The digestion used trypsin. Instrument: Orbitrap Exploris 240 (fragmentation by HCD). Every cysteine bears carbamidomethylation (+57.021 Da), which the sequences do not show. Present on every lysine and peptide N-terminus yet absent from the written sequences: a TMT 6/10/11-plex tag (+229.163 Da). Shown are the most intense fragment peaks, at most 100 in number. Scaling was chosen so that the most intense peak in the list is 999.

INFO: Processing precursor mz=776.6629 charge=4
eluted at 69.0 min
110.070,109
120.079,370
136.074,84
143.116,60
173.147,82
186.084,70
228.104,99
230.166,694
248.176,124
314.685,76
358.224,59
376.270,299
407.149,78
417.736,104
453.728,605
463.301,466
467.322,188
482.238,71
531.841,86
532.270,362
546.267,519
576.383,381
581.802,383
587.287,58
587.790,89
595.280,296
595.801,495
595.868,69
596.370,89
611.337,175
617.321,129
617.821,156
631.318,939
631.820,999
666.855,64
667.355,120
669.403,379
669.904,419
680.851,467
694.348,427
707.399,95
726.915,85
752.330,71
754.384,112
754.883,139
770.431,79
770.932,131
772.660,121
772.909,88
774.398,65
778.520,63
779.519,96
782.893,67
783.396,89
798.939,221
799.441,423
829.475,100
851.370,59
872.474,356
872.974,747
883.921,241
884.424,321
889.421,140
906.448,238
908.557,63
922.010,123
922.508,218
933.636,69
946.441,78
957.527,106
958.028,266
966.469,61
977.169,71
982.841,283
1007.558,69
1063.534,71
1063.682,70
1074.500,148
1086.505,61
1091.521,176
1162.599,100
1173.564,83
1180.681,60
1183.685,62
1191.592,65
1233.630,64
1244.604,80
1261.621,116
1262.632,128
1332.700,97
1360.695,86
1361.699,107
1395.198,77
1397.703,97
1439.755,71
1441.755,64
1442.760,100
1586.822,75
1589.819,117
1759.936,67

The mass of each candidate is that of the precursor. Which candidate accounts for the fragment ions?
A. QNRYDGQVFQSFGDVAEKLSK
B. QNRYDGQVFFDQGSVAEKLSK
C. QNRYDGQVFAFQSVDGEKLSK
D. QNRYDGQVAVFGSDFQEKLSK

Result: D, QNRYDGQVAVFGSDFQEKLSK. Matching the b and y ions to the spectrum gives 14 for A, 14 for B, 14 for C and 27 for D.

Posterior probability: 0.99
Fragment matches:
  120.08 imm F
  136.07 imm Y
  186.08 internal GQ
  230.17 cleaved tag
  314.69 b3 2+
  358.22 b1
  376.27 y1
  407.15 internal FGSD
  453.73 b5 2+
  463.30 y2
  467.32 y4 2+
  482.24 b6 2+
  531.84 y5 2+
  546.27 b7 2+
  576.38 y3
  587.29 b8-NH3 2+
  595.80 b8 2+
  595.87 y6 2+
  596.37 y6 2+ M+1
  611.34 b3-NH3
  631.32 b9 2+
  631.82 b9 2+ M+1
  669.40 y7 2+
  669.90 y7 2+ M+1
  680.85 b10 2+
  726.92 y8 2+
  754.38 b11 2+
  754.88 b11 2+ M+1
  770.43 y9 2+
  770.93 y9 2+ M+1
  774.40 b4-NH3
  782.89 b12 2+
  783.40 b12 2+ M+1
  798.94 y10 2+
  799.44 y10 2+ M+1
  872.47 y11 2+
  883.92 b14 2+
  884.42 b14 2+ M+1
  889.42 b5-NH3
  906.45 b5
  922.01 y12 2+
  922.51 y12 2+ M+1
  933.64 y4
  946.44 b6-NH3
  957.53 y13 2+
  1063.53 a7
  1074.50 b7-NH3
  1091.52 b7
  1173.56 b8-NH3
  1233.63 a9
  1244.60 b9-NH3
  1261.62 b9
  1262.63 b9 M+1
  1332.70 a10
  1360.70 b10
  1361.70 b10 M+1